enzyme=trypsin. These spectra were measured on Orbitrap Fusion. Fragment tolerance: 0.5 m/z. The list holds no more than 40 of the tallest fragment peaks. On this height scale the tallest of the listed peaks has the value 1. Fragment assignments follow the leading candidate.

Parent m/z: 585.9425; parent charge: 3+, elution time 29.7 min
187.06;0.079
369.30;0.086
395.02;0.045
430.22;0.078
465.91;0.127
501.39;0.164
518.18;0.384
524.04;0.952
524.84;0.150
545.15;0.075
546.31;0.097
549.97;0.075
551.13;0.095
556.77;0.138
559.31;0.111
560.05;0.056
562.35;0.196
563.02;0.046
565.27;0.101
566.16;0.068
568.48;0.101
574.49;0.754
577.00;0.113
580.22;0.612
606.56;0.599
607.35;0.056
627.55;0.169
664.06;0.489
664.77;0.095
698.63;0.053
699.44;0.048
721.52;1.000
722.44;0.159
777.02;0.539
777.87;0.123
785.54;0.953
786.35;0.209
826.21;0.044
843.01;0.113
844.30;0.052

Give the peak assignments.
187.06 is b2 | 369.30 is b7-H2O^2+ | 465.91 is y7^2+ | 501.39 is y8^2+ | 524.04 is y13^3+ | 545.15 is b5 | 562.35 is y14^3+ | 580.22 is p-H2O^3+ | 606.56 is y10^2+ | 664.06 is y11^2+ | 721.52 is y12^2+ | 785.54 is y13^2+ | 826.21 is b8 | 843.01 is y14^2+

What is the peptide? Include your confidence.
ADQDDPIAAWHQFNK, 99%